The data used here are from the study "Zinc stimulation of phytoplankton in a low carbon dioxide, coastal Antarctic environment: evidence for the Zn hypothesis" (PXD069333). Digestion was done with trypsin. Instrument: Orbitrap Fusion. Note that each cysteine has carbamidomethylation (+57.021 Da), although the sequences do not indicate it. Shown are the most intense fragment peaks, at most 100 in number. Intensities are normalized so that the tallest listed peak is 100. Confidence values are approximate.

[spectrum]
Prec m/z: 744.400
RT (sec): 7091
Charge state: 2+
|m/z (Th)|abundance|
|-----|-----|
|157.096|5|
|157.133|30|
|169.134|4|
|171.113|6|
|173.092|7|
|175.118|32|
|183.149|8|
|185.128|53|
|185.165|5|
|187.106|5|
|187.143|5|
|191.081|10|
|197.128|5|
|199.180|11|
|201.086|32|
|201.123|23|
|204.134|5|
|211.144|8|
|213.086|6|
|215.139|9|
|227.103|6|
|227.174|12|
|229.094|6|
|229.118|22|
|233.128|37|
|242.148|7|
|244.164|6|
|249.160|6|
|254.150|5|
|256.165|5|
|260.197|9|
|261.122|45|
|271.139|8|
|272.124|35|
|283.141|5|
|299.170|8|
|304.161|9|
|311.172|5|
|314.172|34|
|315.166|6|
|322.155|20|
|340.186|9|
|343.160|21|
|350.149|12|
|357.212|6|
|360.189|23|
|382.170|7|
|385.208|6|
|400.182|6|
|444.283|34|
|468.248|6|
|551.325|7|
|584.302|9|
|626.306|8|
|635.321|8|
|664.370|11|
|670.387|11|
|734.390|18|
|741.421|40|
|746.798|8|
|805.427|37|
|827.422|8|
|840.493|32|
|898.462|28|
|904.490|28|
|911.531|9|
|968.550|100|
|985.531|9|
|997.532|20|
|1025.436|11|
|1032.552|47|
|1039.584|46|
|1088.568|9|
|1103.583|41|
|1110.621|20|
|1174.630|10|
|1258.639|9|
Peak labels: 968.550 y10-64; 185.128 b2; 1032.552 y10; 1039.584 y11-64; 1103.583 y11; 741.421 y7-64; 805.427 y7; 272.124 AEA internal; 314.172 b3; 840.493 y8-64; 175.118 y1; 157.133 a2; 904.490 y8; 343.160 AEAA internal; 1110.621 y12-64; 734.390 y6; 670.387 y6-64; 1174.630 y12; 584.302 b7; 911.531 y9-64; 304.161 y2; 271.139 AAGA internal; 635.321 y5; 299.170 AGAV internal; 242.148 AVA internal; 357.212 a4; 385.208 b4
Candidates, best first:
1) IAEAAGAVAVM(ox)ALER - 0.99
Intensity explained: 55%; Order not shown by the fragments: I1-A2, G6-A7, M11-L13